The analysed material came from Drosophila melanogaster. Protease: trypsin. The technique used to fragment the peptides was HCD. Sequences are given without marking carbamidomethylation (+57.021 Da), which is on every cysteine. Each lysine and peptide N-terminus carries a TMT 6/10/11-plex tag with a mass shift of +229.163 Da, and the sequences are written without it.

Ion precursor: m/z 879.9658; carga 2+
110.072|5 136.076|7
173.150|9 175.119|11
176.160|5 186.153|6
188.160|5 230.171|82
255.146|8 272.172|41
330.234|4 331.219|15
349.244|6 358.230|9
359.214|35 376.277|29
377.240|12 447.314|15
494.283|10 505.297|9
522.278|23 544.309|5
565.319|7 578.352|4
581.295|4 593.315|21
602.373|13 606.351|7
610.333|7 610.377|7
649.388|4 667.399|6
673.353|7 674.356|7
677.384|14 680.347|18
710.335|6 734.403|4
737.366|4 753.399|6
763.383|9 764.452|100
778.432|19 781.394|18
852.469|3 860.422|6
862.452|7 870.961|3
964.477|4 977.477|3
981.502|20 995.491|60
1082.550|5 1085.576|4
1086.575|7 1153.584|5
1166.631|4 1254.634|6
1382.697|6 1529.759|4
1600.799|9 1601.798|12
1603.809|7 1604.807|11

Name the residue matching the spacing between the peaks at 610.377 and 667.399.
For a gap of 57.022, the match is glycine (G), with residue mass 57.021.

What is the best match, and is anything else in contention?
EYASTVDPGYAK - 99%

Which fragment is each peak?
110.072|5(?) 136.076|7(imm Y)
173.150|9(?) 175.119|11(?)
176.160|5(?) 186.153|6(?)
188.160|5(?) 230.171|82(cleaved tag)
255.146|8(?) 272.172|41(?)
330.234|4(?) 331.219|15(a1)
349.244|6(?) 358.230|9(?)
359.214|35(b1) 376.277|29(y1)
377.240|12(?) 447.314|15(y2)
494.283|10(a2) 505.297|9(?)
522.278|23(b2) 544.309|5(?)
565.319|7(a3) 578.352|4(?)
581.295|4(?) 593.315|21(b3)
602.373|13(?) 606.351|7(?)
610.333|7(y10-H2O++) 610.377|7(y3)
649.388|4(y4-H2O) 667.399|6(y4)
673.353|7(?) 674.356|7(?)
677.384|14(?) 680.347|18(b4)
710.335|6(?) 734.403|4(?)
737.366|4(?) 753.399|6(a5)
763.383|9(b5-H2O) 764.452|100(y5)
778.432|19(?) 781.394|18(b5)
852.469|3(?) 860.422|6(?)
862.452|7(b6-H2O) 870.961|3(parent-H2O++)
964.477|4(?) 977.477|3(b7-H2O)
981.502|20(?) 995.491|60(b7)
1082.550|5(?) 1085.576|4(?)
1086.575|7(?) 1153.584|5(?)
1166.631|4(y9) 1254.634|6(?)
1382.697|6(?) 1529.759|4(?)
1600.799|9(?) 1601.798|12(?)
1603.809|7(?) 1604.807|11(?)

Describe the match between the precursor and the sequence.
A theoretical m/z of 879.9694 puts the error at -4.0 ppm.

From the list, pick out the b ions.
b1, b2, b3, b4, b5 and b7.